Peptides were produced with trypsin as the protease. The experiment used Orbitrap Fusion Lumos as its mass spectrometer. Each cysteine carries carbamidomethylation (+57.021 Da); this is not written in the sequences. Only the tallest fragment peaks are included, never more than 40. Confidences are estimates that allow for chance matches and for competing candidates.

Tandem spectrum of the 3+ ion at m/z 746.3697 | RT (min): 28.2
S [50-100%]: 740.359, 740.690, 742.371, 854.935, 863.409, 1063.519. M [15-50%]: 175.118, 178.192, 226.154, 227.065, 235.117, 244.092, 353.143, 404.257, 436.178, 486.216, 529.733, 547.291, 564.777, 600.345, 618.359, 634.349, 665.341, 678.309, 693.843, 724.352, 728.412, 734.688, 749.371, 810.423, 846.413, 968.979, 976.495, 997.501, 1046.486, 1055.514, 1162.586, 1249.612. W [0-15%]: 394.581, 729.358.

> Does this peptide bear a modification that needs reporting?
No modifications to list.

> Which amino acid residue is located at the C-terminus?
K, lysine.

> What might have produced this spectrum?
QDGPMPKPHSVSLNDTETRK 99%

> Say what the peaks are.
404.26 -> y3 | 634.35 -> y5 | 749.37 -> y6 | 863.41 -> y7 | 976.50 -> y8 | 1063.52 -> y9 | 1162.59 -> y10 | 1249.61 -> y11 | 693.84 -> y12²⁺ | 742.37 -> y13²⁺ | 854.94 -> y15²⁺ | 968.98 -> y17²⁺ | 997.50 -> y18²⁺ | 244.09 -> b2 | 1046.49 -> y9-NH3 | 227.07 -> b2-NH3 | 486.22 -> b9-NH3²⁺ | 529.73 -> b10-NH3²⁺ | 740.36 -> parent-H2O³⁺ | 740.69 -> parent-NH3³⁺ | 226.15 -> internal PK | 235.12 -> internal PH | 547.29 -> internal PKPHS

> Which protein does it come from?
Vesicle-associated membrane protein-associated protein A (VAPA, Q9P0L0), residues 155 to 174.

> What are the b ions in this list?
b2.

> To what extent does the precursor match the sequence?
Referenced to the computed m/z of 746.3708, the error is -1.5 ppm.

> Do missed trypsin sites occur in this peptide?
Cleavage was missed after R19, for a total of 1.